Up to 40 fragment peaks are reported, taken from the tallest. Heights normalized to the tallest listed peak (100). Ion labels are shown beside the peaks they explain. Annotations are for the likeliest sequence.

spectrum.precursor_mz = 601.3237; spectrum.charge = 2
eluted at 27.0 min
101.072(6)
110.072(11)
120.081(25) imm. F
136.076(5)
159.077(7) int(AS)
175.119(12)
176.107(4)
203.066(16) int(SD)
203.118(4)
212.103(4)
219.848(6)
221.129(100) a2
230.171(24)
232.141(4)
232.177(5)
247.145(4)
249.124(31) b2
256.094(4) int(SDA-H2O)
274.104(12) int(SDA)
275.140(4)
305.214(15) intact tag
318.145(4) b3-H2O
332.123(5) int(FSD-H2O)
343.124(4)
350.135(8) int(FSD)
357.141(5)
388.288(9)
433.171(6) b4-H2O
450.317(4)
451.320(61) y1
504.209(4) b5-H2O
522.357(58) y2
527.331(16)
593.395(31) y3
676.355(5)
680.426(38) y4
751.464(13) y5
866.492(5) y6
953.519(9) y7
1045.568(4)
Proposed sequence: TFSDASAAK(+304.21), probability 99%
Modifications: a TMTpro tag on K9; Calculated monoisotopic mass: 1200.6311 Da; Matched intensity: 76%; Neutral mass: 1200.633 Da

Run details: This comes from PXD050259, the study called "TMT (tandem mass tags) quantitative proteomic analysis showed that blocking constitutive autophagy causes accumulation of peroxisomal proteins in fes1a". The sample derives from Arabidopsis thaliana. Protease used: trypsin. For these measurements the instrument was Q Exactive HF and fragmentation was done by HCD.